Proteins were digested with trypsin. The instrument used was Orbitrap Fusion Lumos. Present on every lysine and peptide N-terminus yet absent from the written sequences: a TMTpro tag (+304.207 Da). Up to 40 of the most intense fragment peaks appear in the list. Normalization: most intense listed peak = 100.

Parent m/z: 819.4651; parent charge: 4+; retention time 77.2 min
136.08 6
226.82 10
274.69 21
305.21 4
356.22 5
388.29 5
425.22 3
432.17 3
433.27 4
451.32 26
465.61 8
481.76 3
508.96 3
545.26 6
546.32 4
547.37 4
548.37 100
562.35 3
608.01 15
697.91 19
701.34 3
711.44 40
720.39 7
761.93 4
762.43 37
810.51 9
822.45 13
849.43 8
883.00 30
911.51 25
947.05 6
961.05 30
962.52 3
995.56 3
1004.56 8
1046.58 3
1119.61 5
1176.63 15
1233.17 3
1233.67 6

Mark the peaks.
451.32,y1 +K
548.37,y2 +P
274.69,y2^2
711.44,y3 +Y
356.22,y3^2
810.51,y4 +V
433.27,b1 +Q
720.39,b4 +ATD
849.43,b5 +E
962.52,b6 +L
697.91,b7^2 +K
762.43,b8^2 +E
883.00,b10^2 +IQ
911.51,b11^2 +G
961.05,b12^2 +V
1004.56,b13^2 +S
1119.61,b15^2 +TE
1176.63,b16^2 +N
1233.17,b17^2 +L
995.56,b13-18^2
1046.58,b14-17^2
432.17,int(STEN)
562.35,int(KE)
136.08,Y immonium
305.21,intact tag
1233.67,b17^2 iso1

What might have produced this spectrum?
QATDELKEIQGVSTENLVYPK - high, 99%

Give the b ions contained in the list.
b1, b4, b5, b6, b7, b8, b10, b11, b12, b13, b15, b16 and b17.

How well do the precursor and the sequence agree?
Using the theoretical m/z of 819.4642, one obtains an error of +1.1 ppm.